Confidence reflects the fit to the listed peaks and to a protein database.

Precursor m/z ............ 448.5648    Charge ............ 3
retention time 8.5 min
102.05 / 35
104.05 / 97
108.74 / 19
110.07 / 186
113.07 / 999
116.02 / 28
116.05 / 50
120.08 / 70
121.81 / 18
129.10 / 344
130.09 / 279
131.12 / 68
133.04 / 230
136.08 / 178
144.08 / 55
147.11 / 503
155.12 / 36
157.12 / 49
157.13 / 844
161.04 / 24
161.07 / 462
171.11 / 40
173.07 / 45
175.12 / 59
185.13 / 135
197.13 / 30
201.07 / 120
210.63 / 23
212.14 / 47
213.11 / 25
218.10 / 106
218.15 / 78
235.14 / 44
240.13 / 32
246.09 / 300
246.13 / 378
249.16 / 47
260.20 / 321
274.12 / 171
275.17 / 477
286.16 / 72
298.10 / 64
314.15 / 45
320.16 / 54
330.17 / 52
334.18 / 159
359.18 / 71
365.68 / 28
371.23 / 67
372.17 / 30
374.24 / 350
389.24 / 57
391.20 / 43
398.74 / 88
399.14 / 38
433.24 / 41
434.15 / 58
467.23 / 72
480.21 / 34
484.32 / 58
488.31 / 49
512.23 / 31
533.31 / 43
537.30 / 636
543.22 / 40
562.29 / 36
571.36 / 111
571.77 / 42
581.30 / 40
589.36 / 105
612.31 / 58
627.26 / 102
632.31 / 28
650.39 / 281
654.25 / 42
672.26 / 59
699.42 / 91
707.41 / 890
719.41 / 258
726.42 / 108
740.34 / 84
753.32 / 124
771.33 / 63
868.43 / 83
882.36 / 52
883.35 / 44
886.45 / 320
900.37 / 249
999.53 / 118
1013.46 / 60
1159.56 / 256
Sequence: ALC[+57.0215]LC[+57.0215]HTVEIK - 99%
Modifications: carbamidomethylation on C3 and carbamidomethylation on C5; Chemical formula: C57H98N16O17S2; Monoisotopic mass: 1342.6737 Da; Precursor error: -0.9 ppm; Share of listed intensity explained: 33%; Bonds covered: 9 of 10; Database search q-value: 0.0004; Precursor neutral mass: 1342.673 Da; Order not shown by the fragments: A1-L2
Peak assignments: 147.11 (y1) | 260.20 (y2) | 389.24 (y3) | 488.31 (y4) | 589.36 (y5) | 726.42 (y6) | 886.45 (y7) | 999.53 (y8) | 1159.56 (y9) | 185.13 (b2) | 129.10 (y1-18) | 130.09 (y1-17) | 371.23 (y3-18) | 868.43 (y7-18) | 571.77 (y9-17^2) | 157.13 (a2) | 330.17 (internal-TVE) | 434.15 (internal-C[+57.0215]LC[+57.0215]) | 467.23 (internal-HTVE) | 512.23 (internal-LC[+57.0215]HT) | 102.05 (imm(E)) | 110.07 (imm(H)) | 133.04 (imm(C(cam)))

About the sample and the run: Digestion of the proteins employed trypsin. The mass spectrometer used for acquisition was Orbitrap Fusion Lumos.